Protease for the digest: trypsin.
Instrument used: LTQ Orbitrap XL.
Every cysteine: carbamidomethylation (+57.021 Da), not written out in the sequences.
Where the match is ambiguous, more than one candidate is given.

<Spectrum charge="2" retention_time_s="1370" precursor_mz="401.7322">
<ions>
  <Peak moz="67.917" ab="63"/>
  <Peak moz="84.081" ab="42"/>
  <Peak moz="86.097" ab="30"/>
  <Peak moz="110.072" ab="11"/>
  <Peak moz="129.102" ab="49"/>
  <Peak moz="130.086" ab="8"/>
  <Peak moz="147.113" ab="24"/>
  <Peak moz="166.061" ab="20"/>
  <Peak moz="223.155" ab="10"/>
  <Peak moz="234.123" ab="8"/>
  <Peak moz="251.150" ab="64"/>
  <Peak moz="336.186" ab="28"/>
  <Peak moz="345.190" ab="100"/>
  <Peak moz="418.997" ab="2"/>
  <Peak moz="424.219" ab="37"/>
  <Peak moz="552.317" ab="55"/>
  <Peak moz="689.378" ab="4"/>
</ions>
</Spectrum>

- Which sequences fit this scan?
  1. LHKGGYK (prob. 99%)

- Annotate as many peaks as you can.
  84.081	imm K-NH3
86.097	imm L/I
110.072	imm H
129.102	y1-H2O
130.086	y1-NH3
147.113	y1
223.155	a2
251.150	b2
345.190	y6 2+
424.219	y4
552.317	y5
689.378	y6

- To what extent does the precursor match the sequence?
  A theoretical m/z of 401.7321 puts the error at +0.2 ppm.

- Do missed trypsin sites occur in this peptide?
  The sequence shows 1: after K3.

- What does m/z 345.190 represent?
  m/z 345.190 is y6 2+: the last 6 residues (HKGGYK), charge 2+.

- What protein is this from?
  Glutathione S-transferase family protein (PP_1821, Q88LV6), residues 129 to 135.